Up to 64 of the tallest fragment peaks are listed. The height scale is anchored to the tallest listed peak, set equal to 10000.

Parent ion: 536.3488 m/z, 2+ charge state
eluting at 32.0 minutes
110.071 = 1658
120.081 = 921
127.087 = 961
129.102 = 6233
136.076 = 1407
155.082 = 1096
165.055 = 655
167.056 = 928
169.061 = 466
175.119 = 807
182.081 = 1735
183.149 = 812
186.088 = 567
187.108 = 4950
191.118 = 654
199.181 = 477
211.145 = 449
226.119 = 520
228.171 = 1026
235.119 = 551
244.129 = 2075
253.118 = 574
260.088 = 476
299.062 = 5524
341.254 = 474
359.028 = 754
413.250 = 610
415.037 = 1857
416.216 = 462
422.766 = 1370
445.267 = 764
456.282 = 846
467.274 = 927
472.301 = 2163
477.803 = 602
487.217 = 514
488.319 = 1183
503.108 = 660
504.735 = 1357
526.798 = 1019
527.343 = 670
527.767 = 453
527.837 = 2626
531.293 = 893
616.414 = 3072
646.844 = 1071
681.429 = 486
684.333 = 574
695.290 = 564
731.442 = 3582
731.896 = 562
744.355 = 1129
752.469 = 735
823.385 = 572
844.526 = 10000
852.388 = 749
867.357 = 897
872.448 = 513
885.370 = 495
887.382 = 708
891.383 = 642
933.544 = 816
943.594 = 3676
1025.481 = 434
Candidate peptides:
1) KVIDKTLVR (confidence 99%)
Mods: none | Formula: C48H90N14O13 | Taxon: Homo sapiens | Measured neutral mass: 1070.683 Da | Residues whose order the peaks leave open: T6-V8
Explained peaks: 175.119 y(1), 211.145 b(2)-NH3, 228.171 b(2), 341.254 b(3), 422.766 y(7)++, 456.282 b(4), 472.301 y(8)++, 488.319 y(4), 527.343 prec-H2O++, 527.837 prec-NH3++, 616.414 y(5), 731.442 y(6), 844.526 y(7), 943.594 y(8)

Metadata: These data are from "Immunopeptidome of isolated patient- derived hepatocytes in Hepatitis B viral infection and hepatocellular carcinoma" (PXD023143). Organism(s): Homo sapiens. Sample details: extract: HLA-I bound peptides (immunoprecipitation). Protease digestion: not performed. These are HCD spectra acquired on Orbitrap Fusion Lumos.